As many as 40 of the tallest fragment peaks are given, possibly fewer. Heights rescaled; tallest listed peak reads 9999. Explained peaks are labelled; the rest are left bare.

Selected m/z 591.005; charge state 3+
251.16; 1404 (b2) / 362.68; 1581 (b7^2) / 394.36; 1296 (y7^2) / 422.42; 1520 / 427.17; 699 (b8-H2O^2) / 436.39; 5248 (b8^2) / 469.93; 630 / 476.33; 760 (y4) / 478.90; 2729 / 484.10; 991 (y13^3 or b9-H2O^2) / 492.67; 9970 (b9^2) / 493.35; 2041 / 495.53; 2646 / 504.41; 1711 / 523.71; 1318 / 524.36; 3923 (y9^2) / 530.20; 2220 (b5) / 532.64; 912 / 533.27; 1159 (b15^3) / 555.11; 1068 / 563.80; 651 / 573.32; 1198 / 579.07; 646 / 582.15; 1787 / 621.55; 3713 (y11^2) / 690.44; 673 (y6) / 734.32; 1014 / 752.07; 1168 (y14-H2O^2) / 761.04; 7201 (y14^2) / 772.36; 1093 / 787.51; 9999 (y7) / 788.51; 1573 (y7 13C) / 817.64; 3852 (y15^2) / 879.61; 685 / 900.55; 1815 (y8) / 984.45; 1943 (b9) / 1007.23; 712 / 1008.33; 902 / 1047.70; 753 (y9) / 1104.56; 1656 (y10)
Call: HLAAHHGFLPTLVTTR (firm)
Elemental formula: C81H127N25O20 | Monoisotopic mass: 1769.9689 Da | Share of listed intensity explained: 73% | Bond coverage: 10 of 15 | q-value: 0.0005 | Neutral mass: 1769.993 Da | Order taken from the database: A3-H5, T11-L12, V13-T15

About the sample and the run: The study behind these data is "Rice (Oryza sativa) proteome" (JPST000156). Sample species: Oryza sativa. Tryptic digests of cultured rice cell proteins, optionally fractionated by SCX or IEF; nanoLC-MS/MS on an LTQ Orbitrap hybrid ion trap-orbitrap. Recorded for this sample: material: undifferentiated cultured cells; extract: tryptic digest; fraction: IEF fraction 5. Peptides were produced with trypsin as the protease. These spectra were measured on LTQ Orbitrap. Low-resolution MS/MS; allow 0.5 m/z on fragment masses.